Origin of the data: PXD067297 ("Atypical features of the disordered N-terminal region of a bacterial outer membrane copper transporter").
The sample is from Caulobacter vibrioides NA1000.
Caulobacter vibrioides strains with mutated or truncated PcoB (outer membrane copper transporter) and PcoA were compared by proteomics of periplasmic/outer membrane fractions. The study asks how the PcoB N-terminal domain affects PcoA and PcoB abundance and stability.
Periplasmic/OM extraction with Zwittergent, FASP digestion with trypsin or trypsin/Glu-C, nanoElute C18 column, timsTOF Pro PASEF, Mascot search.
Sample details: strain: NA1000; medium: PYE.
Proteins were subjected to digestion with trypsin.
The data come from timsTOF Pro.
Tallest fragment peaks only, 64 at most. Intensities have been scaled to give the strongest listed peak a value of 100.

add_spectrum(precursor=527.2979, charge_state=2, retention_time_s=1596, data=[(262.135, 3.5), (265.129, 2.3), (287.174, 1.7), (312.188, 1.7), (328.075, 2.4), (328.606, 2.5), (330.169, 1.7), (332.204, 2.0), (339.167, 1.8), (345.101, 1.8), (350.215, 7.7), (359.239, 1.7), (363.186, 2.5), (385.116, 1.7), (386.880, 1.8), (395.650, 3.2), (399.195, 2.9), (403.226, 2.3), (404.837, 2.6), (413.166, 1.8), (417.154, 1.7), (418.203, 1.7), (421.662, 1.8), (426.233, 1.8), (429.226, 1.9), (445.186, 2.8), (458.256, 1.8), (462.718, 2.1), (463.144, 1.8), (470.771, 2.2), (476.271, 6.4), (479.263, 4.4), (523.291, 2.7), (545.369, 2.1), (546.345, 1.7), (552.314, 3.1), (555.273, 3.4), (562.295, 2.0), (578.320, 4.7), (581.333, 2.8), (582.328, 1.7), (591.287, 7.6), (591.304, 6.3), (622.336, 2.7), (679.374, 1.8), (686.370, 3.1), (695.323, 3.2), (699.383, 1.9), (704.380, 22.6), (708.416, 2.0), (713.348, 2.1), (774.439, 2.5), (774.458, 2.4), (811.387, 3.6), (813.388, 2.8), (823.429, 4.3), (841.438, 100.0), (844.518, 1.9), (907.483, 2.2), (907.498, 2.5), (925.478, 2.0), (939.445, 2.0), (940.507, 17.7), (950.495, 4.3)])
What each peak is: [(262.135, "y2+"), (332.204, "b3-H2O+"), (350.215, "b3+"), (363.186, "y3+"), (458.256, "y4-H2O+"), (476.271, "y4+"), (578.320, "b5+"), (591.304, "y5+"), (686.370, "y6-H2O+"), (704.380, "y6+"), (774.458, "b7-H2O+"), (823.429, "y7-H2O+"), (841.438, "y7+"), (907.483, "b8+"), (940.507, "y8+")]
Peptide call: IVHIDLTDK
Confidence: almost certain, 99%
Mods: none; Formula: C47H80N12O15; Theoretical neutral mass: 1052.5866 Da; Precursor error: -5.1 ppm; Matched intensity: 61%; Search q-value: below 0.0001; From protein: Ribosomal silencing factor RsfS (rsfS, A0A0H3CCI2); Protein's organism: Caulobacter vibrioides; Measured neutral mass: 1052.581 Da; Order taken from the database: none